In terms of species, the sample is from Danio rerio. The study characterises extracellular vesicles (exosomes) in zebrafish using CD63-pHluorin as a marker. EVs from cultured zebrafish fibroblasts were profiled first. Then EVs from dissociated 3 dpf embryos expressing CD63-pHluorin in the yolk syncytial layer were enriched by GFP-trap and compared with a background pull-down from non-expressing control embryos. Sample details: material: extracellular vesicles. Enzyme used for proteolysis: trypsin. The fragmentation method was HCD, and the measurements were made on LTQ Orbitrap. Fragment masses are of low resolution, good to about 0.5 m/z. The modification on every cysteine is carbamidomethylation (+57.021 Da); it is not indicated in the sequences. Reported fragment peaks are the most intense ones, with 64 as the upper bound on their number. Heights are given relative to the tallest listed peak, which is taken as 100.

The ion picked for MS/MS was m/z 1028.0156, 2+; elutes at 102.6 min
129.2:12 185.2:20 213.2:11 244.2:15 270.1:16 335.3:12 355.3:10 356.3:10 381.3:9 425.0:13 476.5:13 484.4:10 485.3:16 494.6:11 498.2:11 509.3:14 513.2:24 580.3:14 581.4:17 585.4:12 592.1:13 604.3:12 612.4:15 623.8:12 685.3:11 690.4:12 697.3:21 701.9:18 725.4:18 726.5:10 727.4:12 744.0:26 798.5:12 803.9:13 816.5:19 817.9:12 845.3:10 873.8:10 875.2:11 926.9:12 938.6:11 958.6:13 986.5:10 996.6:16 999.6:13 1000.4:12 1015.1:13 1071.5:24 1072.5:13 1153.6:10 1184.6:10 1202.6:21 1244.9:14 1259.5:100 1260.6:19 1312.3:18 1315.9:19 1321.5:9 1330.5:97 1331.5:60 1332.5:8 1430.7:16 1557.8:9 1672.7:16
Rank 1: IVGLDQVAGMNETAFGAAYK, 98%
PTMs: none | Calculated mass: 2054.0143 Da | Mass error: +1.2 ppm | Share of listed intensity explained: 47% | Protein: Myosin-10 isoform X1 (myh10, A0A8M3BA62) | Observed mass: 2054.017 Da
Fragment annotation: 1259.5 [y12] | 1330.5 [y13] | 1331.5 [y13 isotope] | 1071.5 [y10] | 1202.6 [y11] | 697.3 [a7] | 185.2 [a2] | 1260.6 [y12 isotope] | 725.4 [b7] | 270.1 [b3] | 1672.7 [y16] | 509.3 [y5] | 1072.5 [y10 isotope] | 727.4 [y7] | 498.2 [b5] | 213.2 [b2] | 726.5 [b7 isotope] | 355.3 [a4] | 1557.8 [y15] | 381.3 [y3]